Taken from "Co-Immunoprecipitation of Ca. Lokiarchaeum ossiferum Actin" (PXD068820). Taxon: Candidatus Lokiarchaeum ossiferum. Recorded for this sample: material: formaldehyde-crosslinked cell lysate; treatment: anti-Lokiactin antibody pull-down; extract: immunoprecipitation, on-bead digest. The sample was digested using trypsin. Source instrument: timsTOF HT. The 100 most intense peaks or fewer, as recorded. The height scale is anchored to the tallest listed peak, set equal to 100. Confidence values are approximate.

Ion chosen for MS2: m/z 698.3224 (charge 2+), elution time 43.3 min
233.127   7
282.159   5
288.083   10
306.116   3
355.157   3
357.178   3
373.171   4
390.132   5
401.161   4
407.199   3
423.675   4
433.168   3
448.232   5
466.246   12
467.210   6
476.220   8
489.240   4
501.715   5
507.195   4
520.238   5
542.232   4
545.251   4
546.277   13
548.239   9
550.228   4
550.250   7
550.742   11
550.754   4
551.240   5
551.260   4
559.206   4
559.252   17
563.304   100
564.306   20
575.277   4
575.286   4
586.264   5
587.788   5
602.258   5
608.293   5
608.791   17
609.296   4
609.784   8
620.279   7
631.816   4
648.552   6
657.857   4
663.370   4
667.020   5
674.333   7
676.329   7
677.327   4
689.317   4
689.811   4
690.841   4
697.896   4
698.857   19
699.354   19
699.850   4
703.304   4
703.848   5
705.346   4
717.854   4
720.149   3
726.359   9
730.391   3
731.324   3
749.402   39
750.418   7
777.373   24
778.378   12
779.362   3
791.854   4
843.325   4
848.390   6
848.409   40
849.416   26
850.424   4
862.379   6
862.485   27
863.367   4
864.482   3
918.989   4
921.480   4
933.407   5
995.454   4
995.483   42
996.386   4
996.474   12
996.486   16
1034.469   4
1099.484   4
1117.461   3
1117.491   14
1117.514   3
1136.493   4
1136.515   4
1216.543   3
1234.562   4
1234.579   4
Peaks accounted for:
m/z 575.277: y5
m/z 676.329: y6 +T
m/z 777.373: y7 +T
m/z 848.409: y8 +A
m/z 995.483: y9 +F
m/z 288.083: b3 +DGD
m/z 401.161: b4 +I
m/z 548.239: b5 +F
m/z 489.240: y9-H2O^2
m/z 546.277: y10-NH3^2
m/z 373.171: a4
m/z 520.238: a5
m/z 689.317: precursor-H2O^2
m/z 689.811: precursor-NH3^2
m/z 677.327: y6 M+1
m/z 778.378: y7 M+1
m/z 849.416: y8 M+1
m/z 850.424: y8 M+2
m/z 996.486: y9 M+1
Plausible peptides:
  DGDIFATTDLGDR 99%
Formula: C58H90N16O24
Mass error: -0.8 ppm
Share of listed intensity explained: 28%
Cleavages seen: 6 of 12
From protein: DZANK-type domain-containing protein (NEF87_003832, A0ABY6HXH1)
Protein positions: 170-182
Organism: Candidatus Lokiarchaeum
Order taken from the database: D1-D3, D9-R13